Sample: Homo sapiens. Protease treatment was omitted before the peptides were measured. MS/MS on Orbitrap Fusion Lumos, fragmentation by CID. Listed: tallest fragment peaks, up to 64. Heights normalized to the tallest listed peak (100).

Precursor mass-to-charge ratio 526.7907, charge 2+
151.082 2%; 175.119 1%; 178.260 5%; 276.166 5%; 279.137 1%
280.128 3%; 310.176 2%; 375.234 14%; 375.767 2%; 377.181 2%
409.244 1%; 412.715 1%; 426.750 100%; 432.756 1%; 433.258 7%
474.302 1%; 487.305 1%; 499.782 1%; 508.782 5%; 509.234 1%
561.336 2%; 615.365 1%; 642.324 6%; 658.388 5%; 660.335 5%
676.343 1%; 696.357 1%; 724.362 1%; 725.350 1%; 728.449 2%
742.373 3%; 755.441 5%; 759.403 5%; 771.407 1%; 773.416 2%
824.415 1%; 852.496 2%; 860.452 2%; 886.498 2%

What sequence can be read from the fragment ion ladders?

Converting the precursor at m/z 526.7907 (2+) to neutral mass gives 1051.567 Da.

From a start of water plus a proton (19.018), the y ions read from the C-terminal end:
y1 175.119: +156.101 = R
y2 276.166: +101.047 = T
y3 375.234: +99.068 = V
y4 474.302: +99.068 = V
y5 561.336: +87.034 = S
y6 658.388: +97.052 = P
y7 755.441: +97.053 = P
y8 852.496: +97.055 = P
MH+ - last y ion: 200.08 = a gap that could be A + E, or C + P

Reading, N- to C-terminus: (200.08 Da)PPPSVVTR (unresolved stretches are given as masses).

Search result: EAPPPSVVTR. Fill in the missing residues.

- EA: calculated 200.080, observed 200.08
Total: 1051.566 Da calculated, 1051.567 Da from the precursor.

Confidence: 99%
Annotated peaks: 175.119 is y1; 276.166 is y2; 375.234 is y3; 474.302 is y4; 561.336 is y5; 658.388 is y6; 755.441 is y7; 852.496 is y8; 426.750 is y8²⁺; 280.128 is b3-H2O; 377.181 is b4-H2O; 660.335 is b7-H2O; 759.403 is b8-H2O; 860.452 is b9-H2O